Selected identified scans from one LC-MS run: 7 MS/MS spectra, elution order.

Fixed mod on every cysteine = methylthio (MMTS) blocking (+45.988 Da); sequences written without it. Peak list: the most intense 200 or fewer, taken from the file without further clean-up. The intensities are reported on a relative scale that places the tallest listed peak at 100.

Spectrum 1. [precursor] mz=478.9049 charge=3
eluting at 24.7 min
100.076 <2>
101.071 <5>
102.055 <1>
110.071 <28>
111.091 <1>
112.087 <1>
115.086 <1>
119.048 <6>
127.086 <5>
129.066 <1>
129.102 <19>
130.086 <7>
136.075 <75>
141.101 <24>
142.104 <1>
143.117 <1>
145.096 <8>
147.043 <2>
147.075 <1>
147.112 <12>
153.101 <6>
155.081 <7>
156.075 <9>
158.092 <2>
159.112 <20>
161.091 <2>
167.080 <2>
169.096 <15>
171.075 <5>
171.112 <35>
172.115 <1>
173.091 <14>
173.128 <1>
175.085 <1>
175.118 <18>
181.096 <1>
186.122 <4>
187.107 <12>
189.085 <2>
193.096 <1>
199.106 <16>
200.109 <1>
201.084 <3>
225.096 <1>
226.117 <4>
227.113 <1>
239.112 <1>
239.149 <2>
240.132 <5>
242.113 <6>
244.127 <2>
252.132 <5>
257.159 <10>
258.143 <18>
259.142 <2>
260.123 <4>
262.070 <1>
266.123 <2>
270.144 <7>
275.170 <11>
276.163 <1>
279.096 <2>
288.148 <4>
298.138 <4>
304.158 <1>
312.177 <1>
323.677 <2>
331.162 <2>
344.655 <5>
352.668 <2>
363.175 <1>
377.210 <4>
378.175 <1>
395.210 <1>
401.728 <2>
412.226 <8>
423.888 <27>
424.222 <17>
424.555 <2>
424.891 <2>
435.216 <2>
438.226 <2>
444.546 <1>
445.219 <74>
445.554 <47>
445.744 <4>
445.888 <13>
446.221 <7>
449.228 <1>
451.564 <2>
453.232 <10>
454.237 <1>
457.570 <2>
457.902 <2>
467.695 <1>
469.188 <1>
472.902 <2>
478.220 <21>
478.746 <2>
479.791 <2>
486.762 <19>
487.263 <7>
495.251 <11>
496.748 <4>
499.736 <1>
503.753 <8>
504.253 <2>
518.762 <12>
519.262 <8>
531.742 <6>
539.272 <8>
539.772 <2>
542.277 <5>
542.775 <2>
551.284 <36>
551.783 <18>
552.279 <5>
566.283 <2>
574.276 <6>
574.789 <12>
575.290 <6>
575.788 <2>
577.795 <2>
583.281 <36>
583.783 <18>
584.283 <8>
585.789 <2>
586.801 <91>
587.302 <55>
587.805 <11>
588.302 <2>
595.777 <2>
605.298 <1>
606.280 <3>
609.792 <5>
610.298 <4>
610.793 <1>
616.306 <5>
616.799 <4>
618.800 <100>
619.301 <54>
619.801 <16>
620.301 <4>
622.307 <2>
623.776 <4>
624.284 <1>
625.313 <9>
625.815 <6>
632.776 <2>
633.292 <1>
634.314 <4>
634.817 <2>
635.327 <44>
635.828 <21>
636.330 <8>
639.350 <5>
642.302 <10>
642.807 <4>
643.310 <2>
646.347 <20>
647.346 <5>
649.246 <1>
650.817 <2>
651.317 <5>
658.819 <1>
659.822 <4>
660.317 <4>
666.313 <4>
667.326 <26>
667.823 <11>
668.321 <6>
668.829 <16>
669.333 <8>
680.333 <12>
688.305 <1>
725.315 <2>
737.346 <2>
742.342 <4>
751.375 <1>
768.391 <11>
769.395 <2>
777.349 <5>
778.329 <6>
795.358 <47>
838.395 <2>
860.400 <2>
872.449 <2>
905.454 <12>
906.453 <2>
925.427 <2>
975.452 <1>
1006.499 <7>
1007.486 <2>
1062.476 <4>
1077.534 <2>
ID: TPAEM(ox)SRPATTTR (very high, 99%)
Theoretical neutral mass: 1433.6933 Da
Mass error: -0.3 ppm
Cleavages seen: 9 of 12
Measured neutral mass: 1433.693 Da
Fragment assignments:
102.055	immonium E
112.087	immonium R-NH3
158.092	y1-NH3
171.112	a2
172.115	a2 iso1
175.118	y1
181.096	b2-H2O
199.106	b2
200.109	b2 iso1
252.132	b3-H2O
270.144	b3
276.163	y2
298.138	internal PAE
323.677	y6++
377.210	y3
401.728	y7++
412.226	internal SRPA
445.219	y12+++
445.554	y12+++ iso1
445.888	y12+++ iso2
446.221	y12+++ iso3
457.570	precursor-CH4SO+++
457.902	precursor-CH4SO+++ iso1
472.902	precursor-H2O+++
486.762	y9-CH4SO++
487.263	y9-CH4SO++ iso1
518.762	y9++
519.262	y9++ iso1
551.284	y10-CH4SO++
551.783	y10-CH4SO++ iso1
552.279	y10-CH4SO++ iso2
574.276	y10-H2O++
583.281	y10++
583.783	y10++ iso1
584.283	y10++ iso2
586.801	y11-CH4SO++
587.302	y11-CH4SO++ iso1
587.805	y11-CH4SO++ iso2
588.302	y11-CH4SO++ iso3
609.792	y11-H2O++
610.298	y11-H2O++ iso1
618.800	y11++
619.301	y11++ iso1
619.801	y11++ iso2
620.301	y11++ iso3
635.327	y12-CH4SO++
635.828	y12-CH4SO++ iso1
636.330	y12-CH4SO++ iso2
646.347	y6
647.346	y6 iso1
658.819	y12-NH3++
667.326	y12++
667.823	y12++ iso1
668.321	y12++ iso2
688.305	internal PAEM(ox)SR
872.449	y8-NH3

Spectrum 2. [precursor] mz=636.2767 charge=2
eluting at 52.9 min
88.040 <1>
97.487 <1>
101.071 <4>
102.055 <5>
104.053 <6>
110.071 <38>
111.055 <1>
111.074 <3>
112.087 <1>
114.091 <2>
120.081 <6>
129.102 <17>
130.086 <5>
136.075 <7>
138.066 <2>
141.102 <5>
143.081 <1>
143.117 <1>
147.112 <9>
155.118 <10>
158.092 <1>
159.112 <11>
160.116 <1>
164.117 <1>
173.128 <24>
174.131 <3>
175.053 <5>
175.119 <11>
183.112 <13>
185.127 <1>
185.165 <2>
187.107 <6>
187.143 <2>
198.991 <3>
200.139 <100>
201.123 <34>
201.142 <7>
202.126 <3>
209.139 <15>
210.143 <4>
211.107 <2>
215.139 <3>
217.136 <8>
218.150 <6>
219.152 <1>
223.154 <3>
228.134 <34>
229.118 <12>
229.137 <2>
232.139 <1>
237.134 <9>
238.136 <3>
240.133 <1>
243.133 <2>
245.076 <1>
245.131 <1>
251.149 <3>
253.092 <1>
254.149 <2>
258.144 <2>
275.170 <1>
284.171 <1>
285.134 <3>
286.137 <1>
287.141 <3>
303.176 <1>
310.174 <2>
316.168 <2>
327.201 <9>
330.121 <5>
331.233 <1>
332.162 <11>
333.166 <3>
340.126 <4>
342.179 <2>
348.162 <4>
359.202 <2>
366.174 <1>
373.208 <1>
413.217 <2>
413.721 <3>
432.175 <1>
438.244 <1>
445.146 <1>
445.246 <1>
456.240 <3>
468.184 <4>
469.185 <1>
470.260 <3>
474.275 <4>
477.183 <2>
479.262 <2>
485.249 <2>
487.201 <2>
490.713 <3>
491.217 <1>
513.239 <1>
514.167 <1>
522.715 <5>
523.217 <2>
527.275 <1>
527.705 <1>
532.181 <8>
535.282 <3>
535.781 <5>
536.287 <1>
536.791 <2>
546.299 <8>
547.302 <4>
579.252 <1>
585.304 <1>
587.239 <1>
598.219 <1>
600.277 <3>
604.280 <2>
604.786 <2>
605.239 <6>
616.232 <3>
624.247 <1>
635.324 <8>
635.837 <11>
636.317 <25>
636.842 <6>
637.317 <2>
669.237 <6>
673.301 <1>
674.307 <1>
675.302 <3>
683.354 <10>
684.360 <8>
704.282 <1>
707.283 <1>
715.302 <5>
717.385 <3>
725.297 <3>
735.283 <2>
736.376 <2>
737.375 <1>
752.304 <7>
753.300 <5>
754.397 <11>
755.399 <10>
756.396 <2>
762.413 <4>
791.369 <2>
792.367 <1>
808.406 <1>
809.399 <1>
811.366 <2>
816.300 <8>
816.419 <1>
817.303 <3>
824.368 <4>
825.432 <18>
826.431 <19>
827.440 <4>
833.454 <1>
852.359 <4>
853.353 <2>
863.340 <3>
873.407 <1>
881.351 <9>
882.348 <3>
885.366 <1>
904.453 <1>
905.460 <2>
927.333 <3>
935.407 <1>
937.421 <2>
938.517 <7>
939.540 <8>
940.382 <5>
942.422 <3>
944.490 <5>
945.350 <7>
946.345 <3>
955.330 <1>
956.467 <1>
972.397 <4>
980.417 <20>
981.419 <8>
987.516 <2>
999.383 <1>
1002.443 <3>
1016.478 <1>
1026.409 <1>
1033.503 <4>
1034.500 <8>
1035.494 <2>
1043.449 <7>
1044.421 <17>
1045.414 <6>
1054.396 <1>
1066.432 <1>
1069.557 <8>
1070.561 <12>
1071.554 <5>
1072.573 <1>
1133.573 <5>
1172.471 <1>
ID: VEASCFDGNKR (high, 85%)
Theoretical neutral mass: 1270.5434 Da
Mass error: -3.6 ppm
Cleavages seen: 7 of 10
Measured neutral mass: 1270.539 Da
Fragment assignments:
88.040	immonium D
102.055	immonium E
112.087	immonium R-NH3
120.081	immonium F
158.092	y1-NH3
175.119	y1
201.123	a2
202.126	a2 iso1
211.107	b2-H2O
229.118	b2
474.275	y4
736.376	y6
737.375	y6 iso1
885.366	y7
972.397	y8
1026.409	y9-NH3
1043.449	y9
1172.471	y10

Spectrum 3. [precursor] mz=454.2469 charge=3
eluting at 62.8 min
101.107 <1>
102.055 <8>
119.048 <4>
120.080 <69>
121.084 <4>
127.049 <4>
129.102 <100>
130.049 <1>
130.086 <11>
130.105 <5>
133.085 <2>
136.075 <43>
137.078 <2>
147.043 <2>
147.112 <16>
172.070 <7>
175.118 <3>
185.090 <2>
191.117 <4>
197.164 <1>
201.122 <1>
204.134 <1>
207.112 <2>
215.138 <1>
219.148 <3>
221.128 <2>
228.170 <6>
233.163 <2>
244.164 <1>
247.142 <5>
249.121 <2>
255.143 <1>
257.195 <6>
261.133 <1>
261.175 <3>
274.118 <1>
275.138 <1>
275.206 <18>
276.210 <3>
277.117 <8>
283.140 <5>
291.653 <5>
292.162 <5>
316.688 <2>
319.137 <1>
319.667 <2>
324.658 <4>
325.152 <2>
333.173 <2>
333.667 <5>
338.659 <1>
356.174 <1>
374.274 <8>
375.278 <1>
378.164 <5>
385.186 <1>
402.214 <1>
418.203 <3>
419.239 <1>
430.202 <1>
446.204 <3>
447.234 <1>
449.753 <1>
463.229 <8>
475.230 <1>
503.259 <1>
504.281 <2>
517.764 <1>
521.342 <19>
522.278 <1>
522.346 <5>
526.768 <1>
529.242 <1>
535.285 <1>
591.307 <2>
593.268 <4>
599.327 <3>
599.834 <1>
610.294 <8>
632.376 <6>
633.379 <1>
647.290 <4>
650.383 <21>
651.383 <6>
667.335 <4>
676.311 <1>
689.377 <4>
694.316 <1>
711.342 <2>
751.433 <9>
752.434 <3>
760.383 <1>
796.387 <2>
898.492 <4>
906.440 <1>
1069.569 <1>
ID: YKGNFTEFVKK (very high, 99%)
Theoretical neutral mass: 1359.7187 Da
Mass error: +0.1 ppm
Cleavages seen: 9 of 10
Measured neutral mass: 1359.719 Da
Fragment assignments:
101.107	immonium K
102.055	immonium E
120.080	immonium F
121.084	immonium F iso1
129.102	y1-H2O
130.086	y1-NH3
130.105	y1-H2O iso1
136.075	immonium Y
137.078	immonium Y iso1
147.112	y1
172.070	internal GN
219.148	internal FV-CO
221.128	internal FT-CO
228.170	internal VK
247.142	internal FV
249.121	internal FT
257.195	y2-H2O
261.175	y4++
275.138	b2-NH3
275.206	y2
276.210	y2 iso1
277.117	internal EF
292.162	b2
316.688	y5-H2O++
319.137	internal GNF
356.174	b6++
374.274	y3
375.278	y3 iso1
378.164	internal FTE
446.204	b4-NH3
447.234	internal KGNF
449.753	y7++
463.229	b4
504.281	internal EFVK
521.342	y4
522.346	y4 iso1
526.768	y9-NH3++
535.285	y9++
593.268	b5-NH3
599.327	y10++
599.834	y10++ iso1
610.294	b5
632.376	y5-H2O
633.379	y5-H2O iso1
650.383	y5
651.383	y5 iso1
694.316	b6-NH3
711.342	b6
751.433	y6
752.434	y6 iso1
898.492	y7
1069.569	y9

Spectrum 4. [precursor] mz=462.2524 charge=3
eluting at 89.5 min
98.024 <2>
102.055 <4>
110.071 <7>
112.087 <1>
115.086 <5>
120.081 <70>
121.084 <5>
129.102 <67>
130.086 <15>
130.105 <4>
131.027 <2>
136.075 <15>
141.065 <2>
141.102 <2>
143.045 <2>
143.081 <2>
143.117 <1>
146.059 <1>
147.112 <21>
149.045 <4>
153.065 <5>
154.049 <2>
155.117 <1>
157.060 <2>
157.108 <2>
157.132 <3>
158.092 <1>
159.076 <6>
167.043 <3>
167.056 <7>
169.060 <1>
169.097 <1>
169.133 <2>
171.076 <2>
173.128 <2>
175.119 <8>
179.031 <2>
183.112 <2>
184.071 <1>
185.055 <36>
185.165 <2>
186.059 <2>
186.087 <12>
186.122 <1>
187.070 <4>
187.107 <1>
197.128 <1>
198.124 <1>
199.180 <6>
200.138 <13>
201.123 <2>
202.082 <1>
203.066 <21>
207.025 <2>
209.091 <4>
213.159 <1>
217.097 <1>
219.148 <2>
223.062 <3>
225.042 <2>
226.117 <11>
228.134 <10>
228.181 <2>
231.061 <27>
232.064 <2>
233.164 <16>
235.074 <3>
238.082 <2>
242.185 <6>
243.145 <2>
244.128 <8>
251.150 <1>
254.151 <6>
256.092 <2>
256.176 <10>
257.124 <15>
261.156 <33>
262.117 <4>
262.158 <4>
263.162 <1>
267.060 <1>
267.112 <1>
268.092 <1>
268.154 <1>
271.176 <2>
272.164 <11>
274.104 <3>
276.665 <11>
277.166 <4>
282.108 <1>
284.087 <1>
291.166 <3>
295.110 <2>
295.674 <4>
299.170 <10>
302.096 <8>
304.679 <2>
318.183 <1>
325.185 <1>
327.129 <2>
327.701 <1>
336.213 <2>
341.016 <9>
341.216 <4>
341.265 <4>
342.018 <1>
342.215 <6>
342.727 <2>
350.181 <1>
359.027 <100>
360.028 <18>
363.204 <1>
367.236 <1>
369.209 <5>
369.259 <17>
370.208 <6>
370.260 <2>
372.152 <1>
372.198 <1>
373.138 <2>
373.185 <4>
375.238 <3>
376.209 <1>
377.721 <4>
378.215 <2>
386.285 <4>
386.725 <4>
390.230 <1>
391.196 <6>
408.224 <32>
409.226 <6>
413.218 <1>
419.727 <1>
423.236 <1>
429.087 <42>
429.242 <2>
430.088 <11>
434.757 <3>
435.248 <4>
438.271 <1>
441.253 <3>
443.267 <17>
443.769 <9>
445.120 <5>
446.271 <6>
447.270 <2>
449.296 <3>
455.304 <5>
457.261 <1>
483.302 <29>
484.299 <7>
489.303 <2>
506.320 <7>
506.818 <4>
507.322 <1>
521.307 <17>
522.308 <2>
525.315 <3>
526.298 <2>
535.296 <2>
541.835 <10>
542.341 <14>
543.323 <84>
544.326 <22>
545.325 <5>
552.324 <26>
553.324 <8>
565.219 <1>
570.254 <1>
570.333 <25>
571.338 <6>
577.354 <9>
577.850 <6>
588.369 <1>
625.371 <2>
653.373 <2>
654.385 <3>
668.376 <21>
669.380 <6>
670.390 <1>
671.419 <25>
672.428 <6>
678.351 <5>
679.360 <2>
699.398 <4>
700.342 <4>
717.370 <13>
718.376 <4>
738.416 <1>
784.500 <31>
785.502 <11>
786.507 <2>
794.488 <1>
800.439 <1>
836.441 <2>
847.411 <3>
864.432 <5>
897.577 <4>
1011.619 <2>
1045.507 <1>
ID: RVINSM(ox)FIFNK (very high, 99%)
Theoretical neutral mass: 1383.7333 Da
Mass error: +1.5 ppm
Cleavages seen: 9 of 10
Measured neutral mass: 1383.735 Da
Fragment assignments:
112.087	immonium R-NH3
120.081	b2-NH3++
129.102	y1-H2O
130.086	y1-NH3
130.105	y1-H2O iso1
147.112	y1
228.181	a2
243.145	y2-H2O
244.128	y2-NH3
256.176	b2
261.156	y2
262.158	y2 iso1
263.162	y2 iso2
276.665	b5-H2O++
277.166	b5-H2O++ iso1
341.265	a3
350.181	b6-H2O++
369.259	b3
370.260	b3 iso1
391.196	y3-NH3
408.224	y3
409.226	y3 iso1
483.302	b4
521.307	y4
522.308	y4 iso1
542.341	a5
552.324	b5-H2O
553.324	b5-H2O iso1
570.333	b5
571.338	b5 iso1
653.373	b6-CH4SO
668.376	y5
669.380	y5 iso1
700.342	b6-NH3
717.370	b6
718.376	b6 iso1
800.439	b7-CH4SO
836.441	a7
847.411	b7-NH3
864.432	b7

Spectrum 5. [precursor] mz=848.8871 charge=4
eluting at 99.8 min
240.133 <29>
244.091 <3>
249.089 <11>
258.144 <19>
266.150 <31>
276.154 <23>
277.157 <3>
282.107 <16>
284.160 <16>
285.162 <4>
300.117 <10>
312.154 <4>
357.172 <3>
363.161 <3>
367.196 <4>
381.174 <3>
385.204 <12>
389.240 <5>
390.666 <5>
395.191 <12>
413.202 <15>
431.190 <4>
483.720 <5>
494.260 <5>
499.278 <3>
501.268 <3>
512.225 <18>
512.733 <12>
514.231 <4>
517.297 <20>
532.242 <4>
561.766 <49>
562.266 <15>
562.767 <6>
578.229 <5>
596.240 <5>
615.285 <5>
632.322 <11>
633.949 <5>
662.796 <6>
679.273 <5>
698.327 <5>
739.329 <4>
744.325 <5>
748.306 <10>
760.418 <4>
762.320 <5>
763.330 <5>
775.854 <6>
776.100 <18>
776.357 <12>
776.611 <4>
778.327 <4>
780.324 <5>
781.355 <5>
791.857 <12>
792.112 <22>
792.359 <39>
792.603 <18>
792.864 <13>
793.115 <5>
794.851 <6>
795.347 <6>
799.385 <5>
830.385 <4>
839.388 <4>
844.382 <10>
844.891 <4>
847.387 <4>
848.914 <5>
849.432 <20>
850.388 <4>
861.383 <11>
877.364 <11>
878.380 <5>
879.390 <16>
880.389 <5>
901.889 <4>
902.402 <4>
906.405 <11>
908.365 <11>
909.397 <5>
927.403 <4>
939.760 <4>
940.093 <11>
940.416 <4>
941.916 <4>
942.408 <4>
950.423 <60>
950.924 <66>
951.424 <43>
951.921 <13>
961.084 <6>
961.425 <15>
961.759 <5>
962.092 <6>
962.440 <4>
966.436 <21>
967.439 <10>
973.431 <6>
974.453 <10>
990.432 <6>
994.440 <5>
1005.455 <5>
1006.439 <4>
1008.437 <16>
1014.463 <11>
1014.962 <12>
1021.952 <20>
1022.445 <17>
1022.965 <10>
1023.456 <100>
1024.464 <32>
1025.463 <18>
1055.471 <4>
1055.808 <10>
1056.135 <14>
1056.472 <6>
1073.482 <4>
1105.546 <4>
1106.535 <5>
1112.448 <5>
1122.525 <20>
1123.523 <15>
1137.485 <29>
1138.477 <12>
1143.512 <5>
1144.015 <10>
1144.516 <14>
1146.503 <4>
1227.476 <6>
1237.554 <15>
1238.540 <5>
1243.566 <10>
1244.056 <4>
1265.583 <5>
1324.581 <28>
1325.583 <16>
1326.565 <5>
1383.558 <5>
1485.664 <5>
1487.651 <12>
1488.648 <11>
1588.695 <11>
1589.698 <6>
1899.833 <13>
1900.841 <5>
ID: IDPSVTM(ox)M(ox)TVEEKPDVTYSDVGGCKDQIEK (very high, 99%)
Theoretical neutral mass: 3391.5179 Da
Mass error: +0.4 ppm
Cleavages seen: 23 of 29
Measured neutral mass: 3391.519 Da
Fragment assignments:
244.091	internal DQ
249.089	internal TM(ox)
258.144	y2-H2O
266.150	internal PSV-H2O
276.154	y2
277.157	y2 iso1
282.107	internal DPS-H2O
284.160	internal PSV
285.162	internal PSV iso1
300.117	internal DPS
312.154	internal PDV
385.204	a4
389.240	y3
395.191	b4-H2O
413.202	b4
483.720	y8++
494.260	b5-H2O
512.225	y9++
517.297	y4
532.242	internal PSVTM(ox)
561.766	y10++
562.266	y10++ iso1
562.767	y10++ iso2
632.322	y5
633.949	y17+++
662.796	y12++
679.273	internal PSVTM(ox)M(ox)
744.325	y13++
760.418	y6
791.857	y28++++
792.112	y28++++ iso1
792.359	y28++++ iso2
792.603	y28++++ iso3
794.851	y14++
795.347	y14++ iso1
844.382	y15++
844.891	y15++ iso1
901.889	y16++
927.403	y24+++
941.916	y17-NH3++
950.423	y17++
950.924	y17++ iso1
951.424	y17++ iso2
951.921	y17++ iso3
961.084	y25+++
961.425	y25+++ iso1
961.759	y25+++ iso2
962.092	y25+++ iso3
966.436	y8
967.439	y8 iso1
990.432	b9-H2O
1005.455	y9-H2O
1006.439	y9-NH3
1008.437	b9
1014.463	y18++
1014.962	y18++ iso1
1023.456	y9
1024.464	y9 iso1
1025.463	y9 iso2
1055.471	y28+++
1055.808	y28+++ iso1
1056.135	y28+++ iso2
1056.472	y28+++ iso3
1122.525	y10
1123.523	y10 iso1
1143.512	y20++
1144.015	y20++ iso1
1144.516	y20++ iso2
1237.554	y11
1243.566	y22++
1324.581	y12
1325.583	y12 iso1
1487.651	y13
1488.648	y13 iso1
1588.695	y14
1589.698	y14 iso1
1899.833	y17
1900.841	y17 iso1

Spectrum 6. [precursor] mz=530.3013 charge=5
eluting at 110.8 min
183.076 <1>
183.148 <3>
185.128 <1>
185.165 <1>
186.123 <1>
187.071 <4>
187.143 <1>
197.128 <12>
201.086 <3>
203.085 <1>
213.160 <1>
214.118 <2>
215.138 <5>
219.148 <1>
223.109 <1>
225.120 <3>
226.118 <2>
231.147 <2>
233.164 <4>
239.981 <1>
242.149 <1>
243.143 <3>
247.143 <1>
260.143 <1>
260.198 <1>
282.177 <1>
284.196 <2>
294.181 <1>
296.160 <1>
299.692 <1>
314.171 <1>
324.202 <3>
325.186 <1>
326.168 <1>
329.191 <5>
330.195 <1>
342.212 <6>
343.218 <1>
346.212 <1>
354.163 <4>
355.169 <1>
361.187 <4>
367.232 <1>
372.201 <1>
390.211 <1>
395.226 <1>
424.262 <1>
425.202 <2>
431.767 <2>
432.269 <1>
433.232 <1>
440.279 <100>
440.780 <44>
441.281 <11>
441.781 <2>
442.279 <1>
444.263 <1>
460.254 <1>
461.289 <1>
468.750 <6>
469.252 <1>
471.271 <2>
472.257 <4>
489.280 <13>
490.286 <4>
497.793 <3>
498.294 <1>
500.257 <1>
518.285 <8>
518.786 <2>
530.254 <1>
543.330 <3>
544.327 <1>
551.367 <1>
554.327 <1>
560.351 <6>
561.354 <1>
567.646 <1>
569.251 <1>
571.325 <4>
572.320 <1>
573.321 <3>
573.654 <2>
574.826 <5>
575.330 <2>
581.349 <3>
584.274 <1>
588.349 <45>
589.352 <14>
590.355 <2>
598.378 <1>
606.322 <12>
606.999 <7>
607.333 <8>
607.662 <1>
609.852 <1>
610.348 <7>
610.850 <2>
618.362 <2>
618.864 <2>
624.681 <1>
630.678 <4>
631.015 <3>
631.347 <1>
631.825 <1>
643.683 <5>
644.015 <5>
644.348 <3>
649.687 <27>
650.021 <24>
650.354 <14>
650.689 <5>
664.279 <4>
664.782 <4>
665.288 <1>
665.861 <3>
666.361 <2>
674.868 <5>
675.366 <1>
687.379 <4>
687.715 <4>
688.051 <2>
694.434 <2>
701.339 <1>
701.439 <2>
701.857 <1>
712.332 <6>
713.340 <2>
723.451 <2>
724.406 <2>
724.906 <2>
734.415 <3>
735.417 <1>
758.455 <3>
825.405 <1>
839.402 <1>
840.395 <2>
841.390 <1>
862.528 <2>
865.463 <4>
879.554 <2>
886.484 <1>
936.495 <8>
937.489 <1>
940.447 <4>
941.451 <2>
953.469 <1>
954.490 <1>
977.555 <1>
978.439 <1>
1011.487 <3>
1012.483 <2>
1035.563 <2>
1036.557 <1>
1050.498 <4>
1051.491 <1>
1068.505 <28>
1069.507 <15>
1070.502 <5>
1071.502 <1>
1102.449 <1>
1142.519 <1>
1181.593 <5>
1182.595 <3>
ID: KNVFVIGATNRPDQIDPAILRPGR (very high, 99%)
Theoretical neutral mass: 2646.4718 Da
Mass error: -0.6 ppm
Cleavages seen: 15 of 23
Measured neutral mass: 2646.470 Da
Fragment assignments:
185.128	internal AI
185.165	internal VI-CO
186.123	internal NV-CO
213.160	internal VI
214.118	internal NV
219.148	internal VF-CO
226.118	b2-NH3
242.149	internal QI
243.143	b2
247.143	internal VF
299.692	y5++
324.202	b3-H2O
325.186	b3-NH3
326.168	internal IDP
329.191	y3
330.195	y3 iso1
342.212	b3
343.218	b3 iso1
346.212	internal VFV
361.187	internal NVF
372.201	internal TNR
431.767	y8-NH3++
432.269	y8-NH3++ iso1
440.279	y8++
440.780	y8++ iso1
441.281	y8++ iso2
441.781	y8++ iso3
460.254	internal NVFV
461.289	a4
469.252	internal TNRP
471.271	b4-H2O
472.257	b4-NH3
489.280	b4
490.286	b4 iso1
497.793	y9++
498.294	y9++ iso1
551.367	internal PAILR
554.327	y10++
560.351	a5
561.354	a5 iso1
569.251	internal PDQID
571.325	b5-NH3
573.321	y15+++
573.654	y15+++ iso1
581.349	y5-NH3
588.349	b5
589.352	b5 iso1
590.355	b5 iso2
598.378	y5
606.999	y16+++
607.333	y16+++ iso1
607.662	y16+++ iso2
609.852	y11-NH3++
618.362	y11++
618.864	y11++ iso1
630.678	y17+++
631.015	y17+++ iso1
631.347	y17+++ iso2
649.687	y18+++
650.021	y18+++ iso1
650.354	y18+++ iso2
650.689	y18+++ iso3
687.379	y19+++
687.715	y19+++ iso1
688.051	y19+++ iso2
694.434	y6-NH3
701.439	b6
724.406	y13++
724.906	y13++ iso1
758.455	b7
862.528	y8-NH3
879.554	y8
977.555	y9-NH3

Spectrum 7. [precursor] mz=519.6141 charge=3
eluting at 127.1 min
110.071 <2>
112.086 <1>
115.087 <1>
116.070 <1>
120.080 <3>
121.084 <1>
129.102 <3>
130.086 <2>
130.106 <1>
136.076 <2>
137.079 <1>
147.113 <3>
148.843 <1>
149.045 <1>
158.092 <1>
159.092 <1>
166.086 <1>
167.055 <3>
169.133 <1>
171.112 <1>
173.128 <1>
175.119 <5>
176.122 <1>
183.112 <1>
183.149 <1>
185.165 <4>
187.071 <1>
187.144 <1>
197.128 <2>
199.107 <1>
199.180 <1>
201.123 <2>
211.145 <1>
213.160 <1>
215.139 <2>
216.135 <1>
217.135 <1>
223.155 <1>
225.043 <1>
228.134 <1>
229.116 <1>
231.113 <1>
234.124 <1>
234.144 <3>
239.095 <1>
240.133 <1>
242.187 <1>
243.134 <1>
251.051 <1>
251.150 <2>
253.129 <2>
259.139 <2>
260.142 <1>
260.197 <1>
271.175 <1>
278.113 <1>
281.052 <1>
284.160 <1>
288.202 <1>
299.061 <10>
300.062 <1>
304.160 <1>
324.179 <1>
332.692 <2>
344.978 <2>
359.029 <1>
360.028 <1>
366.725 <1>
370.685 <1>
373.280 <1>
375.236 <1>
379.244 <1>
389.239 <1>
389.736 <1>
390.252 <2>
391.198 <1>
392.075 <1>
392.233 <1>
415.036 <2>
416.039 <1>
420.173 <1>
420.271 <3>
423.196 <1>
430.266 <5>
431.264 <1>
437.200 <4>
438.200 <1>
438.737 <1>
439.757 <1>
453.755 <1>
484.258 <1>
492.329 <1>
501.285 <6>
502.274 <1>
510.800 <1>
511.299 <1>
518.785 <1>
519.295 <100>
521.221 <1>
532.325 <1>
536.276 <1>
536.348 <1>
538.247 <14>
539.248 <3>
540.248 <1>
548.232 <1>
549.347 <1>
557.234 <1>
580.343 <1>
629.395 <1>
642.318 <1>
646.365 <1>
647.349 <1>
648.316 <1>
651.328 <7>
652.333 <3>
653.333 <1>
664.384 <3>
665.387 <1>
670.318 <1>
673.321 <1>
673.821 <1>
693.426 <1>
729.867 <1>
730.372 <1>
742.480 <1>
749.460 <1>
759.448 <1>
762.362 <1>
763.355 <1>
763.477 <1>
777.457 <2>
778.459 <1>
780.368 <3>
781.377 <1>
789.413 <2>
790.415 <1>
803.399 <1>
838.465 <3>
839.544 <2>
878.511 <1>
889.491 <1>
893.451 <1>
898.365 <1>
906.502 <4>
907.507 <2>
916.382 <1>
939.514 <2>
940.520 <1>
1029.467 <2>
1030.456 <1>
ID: KLHLGDLEITCIR (very high, 99%)
Theoretical neutral mass: 1555.8215 Da
Mass error: -0.6 ppm
Cleavages seen: 11 of 12
Measured neutral mass: 1555.820 Da
Fragment assignments:
110.071	immonium H
112.086	immonium R-NH3
158.092	y1-NH3
175.119	y1
176.122	y1 iso1
242.187	b2
271.175	y2-NH3
288.202	y2
324.179	b6-NH3++
332.692	b6++
379.244	b3
389.239	b7++
420.173	y3-NH3
423.196	internal HLGD
437.200	y3
438.200	y3 iso1
453.755	b8++
492.329	b4
501.285	b9-H2O++
521.221	y4-NH3
532.325	b5-NH3
538.247	y4
539.248	y4 iso1
540.248	y4 iso2
549.347	b5
646.365	b6-H2O
647.349	b6-NH3
651.328	y5
652.333	y5 iso1
653.333	y5 iso2
664.384	b6
665.387	b6 iso1
759.448	b7-H2O
762.362	y6-H2O
763.355	y6-NH3
777.457	b7
778.459	b7 iso1
780.368	y6
781.377	y6 iso1
878.511	a8
893.451	y7
906.502	b8
907.507	b8 iso1

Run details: Material from Saccharomyces cerevisiae was analysed. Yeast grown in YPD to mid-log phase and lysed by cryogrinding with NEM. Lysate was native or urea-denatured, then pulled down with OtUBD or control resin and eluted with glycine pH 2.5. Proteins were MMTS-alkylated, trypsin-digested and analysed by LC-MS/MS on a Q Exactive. Experimental condition: material: whole cell lysate, affinity pulldown eluate; medium: YPD; time: mid-exponential phase. Protein digestion was performed with trypsin. Acquisition instrument: Q Exactive.